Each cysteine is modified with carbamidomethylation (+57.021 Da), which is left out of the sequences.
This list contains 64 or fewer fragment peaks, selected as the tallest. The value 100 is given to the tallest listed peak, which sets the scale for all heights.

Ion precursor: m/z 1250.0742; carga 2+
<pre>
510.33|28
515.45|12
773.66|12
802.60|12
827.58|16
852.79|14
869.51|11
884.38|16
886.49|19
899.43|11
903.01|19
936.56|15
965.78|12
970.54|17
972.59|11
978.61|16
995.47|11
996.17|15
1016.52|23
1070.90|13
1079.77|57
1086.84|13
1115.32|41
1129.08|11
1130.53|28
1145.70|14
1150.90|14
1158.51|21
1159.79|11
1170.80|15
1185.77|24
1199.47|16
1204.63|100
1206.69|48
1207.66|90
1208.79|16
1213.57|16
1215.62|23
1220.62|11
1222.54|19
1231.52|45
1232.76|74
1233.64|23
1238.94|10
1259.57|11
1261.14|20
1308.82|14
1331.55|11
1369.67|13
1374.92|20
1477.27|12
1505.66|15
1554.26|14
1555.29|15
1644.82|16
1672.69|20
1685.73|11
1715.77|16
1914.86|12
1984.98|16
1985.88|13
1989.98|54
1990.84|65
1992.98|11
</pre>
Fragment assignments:
* 515.45 = y5+
* 827.58 = y8+
* 970.54 = y9+
* 1130.53 = y10+
* 1259.57 = y11+
* 1505.66 = y13+
* 1989.98 = y17+
* 995.47 = y17++
* 1079.77 = y19++
* 1115.32 = y20++
* 510.33 = b6+
* 1369.67 = b13+
* 1672.69 = b15+
* 936.56 = b17++
* 1984.98 = b18+
* 1222.54 = b12-H2O+
* 1985.88 = b18+ isotope
* 1990.84 = y17+ isotope
Leading candidate: KAAAPAPEEEMDECE[Methyl]QALAAEPK - 90%
Modifications: methylation on E15
Theoretical neutral mass: 2498.1305 Da
Matched intensity: 32%
Cleavages seen: 10 of 22
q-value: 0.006
Protein: Elongation factor 1-gamma (Eef1g, Q9D8N0)
Position in protein: 253-275
Order not fixed by the main ion series: K1-A3, P5-A6, P7-E10, M11-D12, Q16-A17, A19-K23

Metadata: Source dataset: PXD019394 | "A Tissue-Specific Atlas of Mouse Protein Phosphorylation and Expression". The sample derives from Mus musculus. The sample: run type: fraction series; material: brain; extract: whole proteome, in-gel tryptic digest; fraction: 8. The enzyme used for digestion was trypsin. Acquisition details: instrument LTQ Orbitrap, fragmentation CID. The fragment scans are low resolution (about ±0.5 m/z).